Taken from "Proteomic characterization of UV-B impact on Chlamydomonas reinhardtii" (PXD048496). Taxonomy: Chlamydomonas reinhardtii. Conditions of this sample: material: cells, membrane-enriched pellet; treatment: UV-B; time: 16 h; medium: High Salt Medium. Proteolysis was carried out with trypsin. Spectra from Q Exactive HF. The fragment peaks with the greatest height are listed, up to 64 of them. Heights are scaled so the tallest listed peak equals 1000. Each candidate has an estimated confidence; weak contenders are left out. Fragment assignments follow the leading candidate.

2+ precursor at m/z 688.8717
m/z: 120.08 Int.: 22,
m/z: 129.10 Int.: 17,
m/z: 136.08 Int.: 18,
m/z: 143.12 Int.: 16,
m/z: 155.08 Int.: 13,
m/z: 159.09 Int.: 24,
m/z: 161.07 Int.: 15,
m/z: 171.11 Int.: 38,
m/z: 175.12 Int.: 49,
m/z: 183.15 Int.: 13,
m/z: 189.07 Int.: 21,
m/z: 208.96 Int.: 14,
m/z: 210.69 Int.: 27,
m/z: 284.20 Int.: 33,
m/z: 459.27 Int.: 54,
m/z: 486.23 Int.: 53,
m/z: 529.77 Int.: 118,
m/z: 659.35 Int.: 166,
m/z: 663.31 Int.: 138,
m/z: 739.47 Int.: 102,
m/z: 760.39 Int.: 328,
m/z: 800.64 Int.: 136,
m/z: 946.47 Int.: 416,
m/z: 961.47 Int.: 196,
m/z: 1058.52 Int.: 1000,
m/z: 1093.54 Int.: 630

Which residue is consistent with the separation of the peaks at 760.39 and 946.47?
The spacing of 186.08 matches tryptophan (W), whose residue mass is 186.08.

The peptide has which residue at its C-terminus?
Arginine (R).

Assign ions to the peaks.
ion	m/z
y9	1093.54
y8	946.47
y7	760.39
y6	659.35
y4	459.27
y1	175.12
b2	171.11
b3	284.20
Imm-W	159.09
Imm-F	120.08
a2	143.12

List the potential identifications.
VALFWTAEGINR
Confidence: high

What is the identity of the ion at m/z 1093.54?
m/z: 1093.54 | Ion: y9 | Description: the last 9 residues (FWTAEGINR), charge 1+

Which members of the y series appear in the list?
y1, y4, y6, y7, y8 and y9.

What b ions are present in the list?
b2 and b3.